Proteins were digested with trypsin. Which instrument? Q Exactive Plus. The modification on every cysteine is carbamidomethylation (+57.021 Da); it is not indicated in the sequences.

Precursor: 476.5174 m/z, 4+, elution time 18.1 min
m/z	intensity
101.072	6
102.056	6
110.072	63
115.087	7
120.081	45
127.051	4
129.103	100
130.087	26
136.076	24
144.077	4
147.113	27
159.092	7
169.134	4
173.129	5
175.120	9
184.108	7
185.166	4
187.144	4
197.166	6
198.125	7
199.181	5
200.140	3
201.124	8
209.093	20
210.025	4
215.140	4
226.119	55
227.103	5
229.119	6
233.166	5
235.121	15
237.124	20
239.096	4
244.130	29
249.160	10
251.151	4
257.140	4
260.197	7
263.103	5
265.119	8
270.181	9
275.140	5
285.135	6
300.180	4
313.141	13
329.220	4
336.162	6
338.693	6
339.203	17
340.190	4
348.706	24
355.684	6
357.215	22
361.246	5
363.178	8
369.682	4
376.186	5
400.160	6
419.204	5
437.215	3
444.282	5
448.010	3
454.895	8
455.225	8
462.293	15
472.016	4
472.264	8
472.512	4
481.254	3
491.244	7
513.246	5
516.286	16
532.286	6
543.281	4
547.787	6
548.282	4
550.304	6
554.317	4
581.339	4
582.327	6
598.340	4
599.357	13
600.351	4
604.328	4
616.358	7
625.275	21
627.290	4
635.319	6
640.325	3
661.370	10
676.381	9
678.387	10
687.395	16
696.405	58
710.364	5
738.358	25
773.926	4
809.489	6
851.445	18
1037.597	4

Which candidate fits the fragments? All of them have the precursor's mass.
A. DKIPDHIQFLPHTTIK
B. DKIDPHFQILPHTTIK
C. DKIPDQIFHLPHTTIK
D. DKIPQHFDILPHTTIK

DKIPQHFDILPHTTIK, option D. The b and y ion matches total 16 for A, 17 for B, 16 for C and 20 for D.

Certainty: 0.99
Annotation:
* 147.113 = y1
* 260.197 = y2
* 361.246 = y3
* 462.293 = y4
* 599.357 = y5
* 300.180 = y5²⁺
* 696.405 = y6
* 348.706 = y6²⁺
* 809.489 = y7
* 1037.597 = y9
* 661.370 = y11²⁺
* 773.926 = y13²⁺
* 516.286 = y13³⁺
* 244.130 = b2
* 357.215 = b3
* 582.327 = b5
* 491.244 = b8²⁺
* 547.787 = b9²⁺
* 604.328 = b10²⁺
* 481.254 = b12³⁺
* 129.103 = y1-H2O
* 130.087 = y1-NH3
* 444.282 = y4-H2O
* 581.339 = y5-H2O
* 226.119 = b2-H2O
* 227.103 = b2-NH3
* 339.203 = b3-H2O
* 340.190 = b3-NH3
* 329.220 = a3
* 472.016 = precursor-H2O⁴⁺
* 472.264 = precursor-NH3⁴⁺
* 187.144 = int TI-CO
* 201.124 = int DI-CO
* 215.140 = int TI
* 229.119 = int DI
* 235.121 = int PH
* 257.140 = int HF-CO
* 263.103 = int FD
* 285.135 = int HF
* 363.178 = int PQH
* 376.186 = int FDI
* 400.160 = int HFD
* 437.215 = int PHTT
* 513.246 = int HFDI
* 550.304 = int PHTTI
* 625.275 = int PQHFD
* 738.358 = int PQHFDI
* 101.072 = Imm-Q
* 110.072 = Imm-H
* 120.081 = Imm-F
* 472.512 = precursor-NH3⁴⁺ iso1